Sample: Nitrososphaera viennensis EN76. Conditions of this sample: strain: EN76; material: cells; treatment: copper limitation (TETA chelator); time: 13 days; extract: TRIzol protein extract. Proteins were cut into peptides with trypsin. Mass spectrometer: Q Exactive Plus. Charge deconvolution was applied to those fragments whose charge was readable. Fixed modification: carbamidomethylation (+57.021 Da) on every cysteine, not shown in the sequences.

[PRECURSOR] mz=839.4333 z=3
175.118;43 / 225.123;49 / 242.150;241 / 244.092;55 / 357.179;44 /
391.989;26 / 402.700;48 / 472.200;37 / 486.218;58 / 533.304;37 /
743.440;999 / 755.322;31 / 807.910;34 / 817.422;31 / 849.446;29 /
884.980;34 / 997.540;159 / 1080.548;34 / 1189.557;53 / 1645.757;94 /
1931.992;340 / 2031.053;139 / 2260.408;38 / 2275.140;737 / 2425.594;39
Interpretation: LQDEVYAYRDSTGFKPLVTASR
Probability: 90%
Modified residues: none; Monoisotopic mass: 2515.2707 Da; Matched intensity: 87%; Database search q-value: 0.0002; From protein: Putative amidophosphoribosyltransferase (NVIE_0759, A0A060HP51); Position in protein: 152-173; Species: Nitrososphaera viennensis
Fragment assignments:
175.118 y(1)
225.123 b(2)-NH3
242.150 b(2)
244.092 internal QD
357.179 b(3)
472.200 internal QDEV
486.218 b(4)
533.304 y(5)
743.440 y(7)
849.446 y(15) 2+
884.980 y(16) 2+
1080.548 y(19) 2+
1645.757 b(14)
1931.992 y(17)
2031.053 y(18)
2275.140 y(20)